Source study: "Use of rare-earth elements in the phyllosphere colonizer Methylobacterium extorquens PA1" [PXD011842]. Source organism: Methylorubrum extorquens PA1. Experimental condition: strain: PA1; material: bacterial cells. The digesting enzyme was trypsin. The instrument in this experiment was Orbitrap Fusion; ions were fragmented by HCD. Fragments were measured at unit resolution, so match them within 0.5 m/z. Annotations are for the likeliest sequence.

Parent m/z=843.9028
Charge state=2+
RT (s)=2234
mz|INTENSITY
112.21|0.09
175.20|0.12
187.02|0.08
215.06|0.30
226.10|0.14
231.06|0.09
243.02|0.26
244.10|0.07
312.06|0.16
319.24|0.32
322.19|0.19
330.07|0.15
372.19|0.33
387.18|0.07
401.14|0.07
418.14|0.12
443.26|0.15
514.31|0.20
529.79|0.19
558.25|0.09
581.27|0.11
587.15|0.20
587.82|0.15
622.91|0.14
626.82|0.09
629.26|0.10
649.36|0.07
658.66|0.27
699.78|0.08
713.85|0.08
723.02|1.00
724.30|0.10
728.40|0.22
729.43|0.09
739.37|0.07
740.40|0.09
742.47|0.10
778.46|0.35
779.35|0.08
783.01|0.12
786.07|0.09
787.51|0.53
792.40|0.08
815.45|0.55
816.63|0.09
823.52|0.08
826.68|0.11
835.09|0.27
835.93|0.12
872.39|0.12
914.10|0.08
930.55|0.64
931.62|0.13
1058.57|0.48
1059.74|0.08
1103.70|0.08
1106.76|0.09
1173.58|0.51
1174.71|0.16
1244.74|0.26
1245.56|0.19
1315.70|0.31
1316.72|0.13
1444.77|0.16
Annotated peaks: {"175.20": "y1 +R", "319.24": "y3 +SG", "418.14": "y4 +V", "581.27": "y5 +Y", "728.40": "y6 +F", "815.45": "y7 +S", "930.55": "y8 +D", "1058.57": "y9 +K", "529.79": "y9(2+)", "1173.58": "y10 +D", "1244.74": "y11 +A", "622.91": "y11(2+)", "1315.70": "y12 +A", "658.66": "y12(2+)", "1444.77": "y13 +E", "723.02": "y13(2+)", "787.51": "y14(2+) +E", "372.19": "b3 +IEE", "443.26": "b4 +A", "514.31": "b5 +A", "629.26": "b6 +D", "872.39": "b8 +KD", "401.14": "y4-NH3", "649.36": "y12-H2O(2+)", "713.85": "y13-H2O(2+)", "778.46": "y14-H2O(2+)", "739.37": "b7-H2O", "740.40": "b7-NH3", "215.06": "a2", "835.09": "p-H2O(2+)", "729.43": "y6 iso1", "816.63": "y7 iso1", "931.62": "y8 iso1", "1059.74": "y9 iso1", "1174.71": "y10 iso1", "1245.56": "y11 iso1", "1316.72": "y12 iso1"}
Assignment: IEEAADKDSFYVSGR (99%)
Chemical formula: C73H111N19O27 | Calculated mass: 1685.7897 Da | Backbone bonds with an ion: 13 of 14 | Protein match: Large ribosomal subunit assembly factor BipA (typA, A0A1S1P7R4) | Residues: 346-360 | Protein's organism: Methylorubrum extorquens | Order not fixed by the main ion series: S13-G14